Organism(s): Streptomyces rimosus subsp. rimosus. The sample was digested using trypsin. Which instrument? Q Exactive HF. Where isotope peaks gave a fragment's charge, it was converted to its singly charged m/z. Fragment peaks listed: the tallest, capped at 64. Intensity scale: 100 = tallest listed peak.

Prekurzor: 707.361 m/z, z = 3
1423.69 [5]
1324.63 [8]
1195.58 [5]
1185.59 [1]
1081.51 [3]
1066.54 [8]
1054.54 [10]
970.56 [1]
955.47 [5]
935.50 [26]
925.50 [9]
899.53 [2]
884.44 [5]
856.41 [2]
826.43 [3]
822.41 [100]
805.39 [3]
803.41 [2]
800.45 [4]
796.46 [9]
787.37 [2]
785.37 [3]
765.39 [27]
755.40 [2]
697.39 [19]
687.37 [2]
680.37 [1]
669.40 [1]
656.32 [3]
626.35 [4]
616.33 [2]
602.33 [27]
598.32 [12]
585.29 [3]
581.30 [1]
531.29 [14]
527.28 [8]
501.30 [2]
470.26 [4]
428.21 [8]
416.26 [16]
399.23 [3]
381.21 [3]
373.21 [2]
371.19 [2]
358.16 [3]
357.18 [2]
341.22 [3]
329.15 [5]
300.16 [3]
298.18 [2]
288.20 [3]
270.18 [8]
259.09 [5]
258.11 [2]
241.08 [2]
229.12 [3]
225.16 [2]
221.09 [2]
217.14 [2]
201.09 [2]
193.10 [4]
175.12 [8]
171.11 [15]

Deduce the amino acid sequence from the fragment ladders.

Precursor m/z 707.361, charge 3+, neutral mass 2119.061 Da.

y series from the C-terminal end, starting value H2O + H+ (19.018):
y1 175.12: +156.10 = R
y2 288.20: +113.08 = L/I
y3 416.26: +128.06 = Q
y4 531.29: +115.03 = D
y5 602.33: +71.04 = A
y6 765.39: +163.06 = Y
y7 822.41: +57.02 = G
y8 935.50: +113.09 = L/I
y9 1066.54: +131.04 = M
y10 1195.58: +129.04 = E
y11 1324.63: +129.05 = E
y12 1423.69: +99.06 = V
Remaining mass between the last y ion and MH+: 696.38 = an unread stretch

b fragments, read from the N-terminus, starting with one proton (1.007):
b2 171.11: +170.10 = maybe A + V, or G + L/I; order not shown
b3 270.18: +99.07 = V
b4 341.22: +71.04 = A
b5 470.26: +129.04 = E
b6 598.32: +128.06 = Q
b7 697.39: +99.07 = V
b8 796.46: +99.07 = V
b9 925.50: +129.04 = E
b10 1054.54: +129.04 = E
b11 1185.59: +131.05 = M

Putting the steps together: {170.10}VAEQVVEEMLGYADQLR. This is not a full sequence. Read L as L or I.

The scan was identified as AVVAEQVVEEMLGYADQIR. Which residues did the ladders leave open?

170.10: AV, 170.106 by calculation
Calculated mass 2119.062 Da; observed 2119.061 Da.

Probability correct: 99%
Labelled peaks: 171.11: b2+; 175.12: y1+; 193.10: int GY-CO; 201.09: int AE; 221.09: int GY; 229.12: int VE; 241.08: int EE-H2O; 258.11: int EQ; 259.09: int EE; 270.18: b3+; 288.20: y2+; 300.16: int VAE; 329.15: int AEQ; 341.22: b4+; 357.18: int EQV; 358.16: int VEE; 399.23: y3-NH3+; 416.26: y3+; 428.21: int VAEQ; 470.26: b5+; 531.29: y4+; 598.32: b6+; 602.33: y5+; 669.40: a7+; 680.37: b7-NH3+; 697.39: b7+; 765.39: y6+; 796.46: b8+; 805.39: y7-NH3+; 822.41: y7+; 925.50: b9+; 935.50: y8+; 1054.54: b10+; 1066.54: y9+; 1185.59: b11+; 1195.58: y10+; 1324.63: y11+; 1423.69: y12+